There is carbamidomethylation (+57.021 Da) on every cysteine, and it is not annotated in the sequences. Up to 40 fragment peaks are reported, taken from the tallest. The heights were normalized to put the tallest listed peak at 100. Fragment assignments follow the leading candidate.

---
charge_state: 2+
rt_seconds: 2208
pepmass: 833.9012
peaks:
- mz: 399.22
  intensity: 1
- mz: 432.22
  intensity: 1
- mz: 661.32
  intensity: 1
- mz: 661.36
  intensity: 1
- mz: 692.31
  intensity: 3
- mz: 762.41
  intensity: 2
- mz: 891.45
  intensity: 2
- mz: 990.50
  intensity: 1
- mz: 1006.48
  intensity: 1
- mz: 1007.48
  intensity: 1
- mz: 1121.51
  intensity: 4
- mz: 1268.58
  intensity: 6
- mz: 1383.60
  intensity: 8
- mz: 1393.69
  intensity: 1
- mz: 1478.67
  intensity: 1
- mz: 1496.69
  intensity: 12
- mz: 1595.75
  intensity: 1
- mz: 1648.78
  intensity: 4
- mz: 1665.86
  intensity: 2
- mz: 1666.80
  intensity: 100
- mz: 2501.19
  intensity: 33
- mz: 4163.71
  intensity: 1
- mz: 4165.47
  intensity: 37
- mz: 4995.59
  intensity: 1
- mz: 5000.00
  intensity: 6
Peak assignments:
m/z 432.22: y3
m/z 661.36: y5
m/z 762.41: y6
m/z 891.45: y7
m/z 1006.48: y8
m/z 1121.51: y9
m/z 1268.58: y10
m/z 1383.60: y11
m/z 692.31: y11++
m/z 1496.69: y12
m/z 1595.75: y13
m/z 399.22: b4
m/z 661.32: b6
m/z 1478.67: y12-H2O
m/z 1666.80: parent
m/z 1007.48: y8 isotope
Best candidate: AVLDFDDETTKEQR (99%)
Modifications: none | Molecular formula: C70H111N19O28 | Mass error: +2.0 ppm | Intensity explained: 63% | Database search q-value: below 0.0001 | Observed mass: 1665.788 Da

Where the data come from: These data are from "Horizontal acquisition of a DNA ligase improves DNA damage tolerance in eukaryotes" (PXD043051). The sample analysed here came from Adineta vaga. Sample details: material: whole animal soluble protein extract. Protein cleavage by trypsin. MS used: timsTOF Pro.